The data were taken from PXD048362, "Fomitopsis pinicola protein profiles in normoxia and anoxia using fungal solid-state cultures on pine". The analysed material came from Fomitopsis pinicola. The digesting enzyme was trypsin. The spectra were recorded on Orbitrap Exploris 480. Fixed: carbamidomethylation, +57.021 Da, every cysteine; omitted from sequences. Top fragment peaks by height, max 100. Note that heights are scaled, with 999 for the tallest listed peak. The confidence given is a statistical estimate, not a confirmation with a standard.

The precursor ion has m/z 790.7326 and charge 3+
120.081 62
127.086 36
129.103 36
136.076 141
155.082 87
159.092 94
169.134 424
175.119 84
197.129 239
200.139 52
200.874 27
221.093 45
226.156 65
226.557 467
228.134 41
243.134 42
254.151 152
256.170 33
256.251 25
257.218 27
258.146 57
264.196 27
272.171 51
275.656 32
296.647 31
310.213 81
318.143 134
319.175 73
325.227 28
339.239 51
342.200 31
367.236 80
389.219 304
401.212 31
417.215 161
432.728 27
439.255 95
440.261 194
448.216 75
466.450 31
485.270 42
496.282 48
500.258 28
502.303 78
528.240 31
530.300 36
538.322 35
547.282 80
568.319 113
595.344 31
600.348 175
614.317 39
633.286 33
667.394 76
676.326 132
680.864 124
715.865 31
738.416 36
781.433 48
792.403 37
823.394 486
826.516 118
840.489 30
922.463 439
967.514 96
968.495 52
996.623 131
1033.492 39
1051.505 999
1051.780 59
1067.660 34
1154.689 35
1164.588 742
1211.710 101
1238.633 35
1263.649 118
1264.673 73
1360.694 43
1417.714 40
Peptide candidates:
  AALESGQLAGYAGDVWNVQPAPR, probability 90%
PTMs: none; Monoisotopic mass: 2369.1764 Da; Precursor mass error: -0.2 ppm; Explained intensity: 20%; Bonds covered: 9 of 22; Protein: Formate dehydrogenase (FOMPIDRAFT_1168917, S8F027); Neutral mass: 2369.176 Da
Assigned peaks: 175.119 [y1], 272.171 [y2], 440.261 [y4], 568.319 [y5], 667.394 [y6], 781.433 [y7], 967.514 [y8], 1238.633 [y11], 256.170 [b3], 1164.588 [y10-NH3], 136.076 [immonium Y], 159.092 [immonium W]
Looks chimeric with: YGPVIEVFEVEGSR [z=2] - 221.093 [b2], 318.143 [b3], 319.175 [y3], 417.215 [b4], 448.216 [y4], 530.300 [b5], 547.282 [y5], 676.326 [y6], 823.394 [y7], 922.463 [y8], 1051.505 [y9]